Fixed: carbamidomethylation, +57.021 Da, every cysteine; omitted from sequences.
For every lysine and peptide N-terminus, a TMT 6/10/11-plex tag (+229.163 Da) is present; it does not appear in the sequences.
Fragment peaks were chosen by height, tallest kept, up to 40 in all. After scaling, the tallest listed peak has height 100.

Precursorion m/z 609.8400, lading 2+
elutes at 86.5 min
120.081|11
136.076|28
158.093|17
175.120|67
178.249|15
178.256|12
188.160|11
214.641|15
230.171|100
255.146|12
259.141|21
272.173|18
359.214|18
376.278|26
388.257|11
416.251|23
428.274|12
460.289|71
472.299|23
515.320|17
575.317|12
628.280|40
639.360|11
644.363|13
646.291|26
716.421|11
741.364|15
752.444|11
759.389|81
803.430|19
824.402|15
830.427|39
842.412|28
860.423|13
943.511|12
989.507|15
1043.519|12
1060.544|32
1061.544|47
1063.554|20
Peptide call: WVEDALTR [0.99]
Theoretical neutral mass: 1217.6607 Da
Bonds covered: 7 of 7
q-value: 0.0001
Source protein: RNA methyltransferase, TrmA family (Dhaf_1583, B8FPA8)
Organism: Desulfitobacterium hafniense
Precursor neutral mass: 1217.665 Da
Peak assignments: 175.120 (y1), 460.289 (y4), 575.317 (y5), 803.430 (y7), 416.251 (b1), 515.320 (b2), 644.363 (b3), 759.389 (b4), 830.427 (b5), 943.511 (b6), 158.093 (y1-17), 259.141 (y2-17), 388.257 (a1), 230.171 (intact tag)

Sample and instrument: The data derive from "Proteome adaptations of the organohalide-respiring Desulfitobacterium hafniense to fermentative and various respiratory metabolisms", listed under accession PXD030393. The material is from Desulfitobacterium hafniense DCB-2. The sample: strain: DCB-2; material: cells; extract: OFF-Gel peptide fraction; fraction: 01. Cleaved with trypsin. Mass spectrometer: Orbitrap Fusion Lumos. Fragmentation method: HCD.